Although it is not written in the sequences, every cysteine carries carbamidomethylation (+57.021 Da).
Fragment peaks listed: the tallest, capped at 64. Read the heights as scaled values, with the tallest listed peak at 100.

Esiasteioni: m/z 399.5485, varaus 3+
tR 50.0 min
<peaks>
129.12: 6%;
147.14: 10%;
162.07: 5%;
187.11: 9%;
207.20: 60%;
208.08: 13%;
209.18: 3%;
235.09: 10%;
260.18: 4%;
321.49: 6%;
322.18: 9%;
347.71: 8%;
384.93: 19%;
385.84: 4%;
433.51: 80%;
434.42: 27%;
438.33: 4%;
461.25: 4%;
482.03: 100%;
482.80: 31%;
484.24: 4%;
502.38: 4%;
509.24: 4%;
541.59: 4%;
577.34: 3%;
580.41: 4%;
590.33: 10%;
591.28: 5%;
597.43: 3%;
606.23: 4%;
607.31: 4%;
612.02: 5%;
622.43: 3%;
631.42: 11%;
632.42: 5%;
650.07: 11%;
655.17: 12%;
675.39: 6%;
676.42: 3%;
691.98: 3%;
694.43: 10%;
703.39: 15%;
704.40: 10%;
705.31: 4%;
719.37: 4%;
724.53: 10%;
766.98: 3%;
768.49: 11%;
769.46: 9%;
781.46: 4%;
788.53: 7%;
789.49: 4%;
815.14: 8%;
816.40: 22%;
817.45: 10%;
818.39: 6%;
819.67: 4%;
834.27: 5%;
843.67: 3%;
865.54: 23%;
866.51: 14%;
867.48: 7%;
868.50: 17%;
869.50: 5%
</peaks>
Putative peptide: SFPPHEELLK (0.99)
Modified residues: none
Intensity explained: 50%
Protein: Kinectin (KTN1, Q86UP2)
Position in protein: 990-999
Precursor neutral mass: 1195.624 Da
Peptide ends: one end was not made by the enzyme
Peak labels: y1-H2O at 129.12, y1 at 147.14, y3++ at 187.11, a2 at 207.20, b2 at 235.09, y2 at 260.18, y6++ at 384.93, y7++ at 433.51, y8++ at 482.03, y4 at 502.38, y5 at 631.42, y5 iso1 at 632.42, y6 at 768.49, y7 at 865.54, y7 iso1 at 866.51

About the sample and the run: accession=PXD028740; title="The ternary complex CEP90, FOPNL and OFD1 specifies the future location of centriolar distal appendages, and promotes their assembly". Sampled organism(s): Homo sapiens. BioID proximity labelling with FOPNL as bait was used to find proteins near the centrosomal pool of FOPNL in human cells. Centrosome-nucleus complexes from Flp-In HEK293 cells expressing myc-BirA-FOPNL or myc-BirA alone were purified on streptavidin and analysed by label-free LC-MS/MS, with 2 and 3 replicates respectively. Cleavage enzyme: trypsin. Measured on Orbitrap Fusion (CID). Low-resolution MS/MS; allow 0.5 m/z on fragment masses.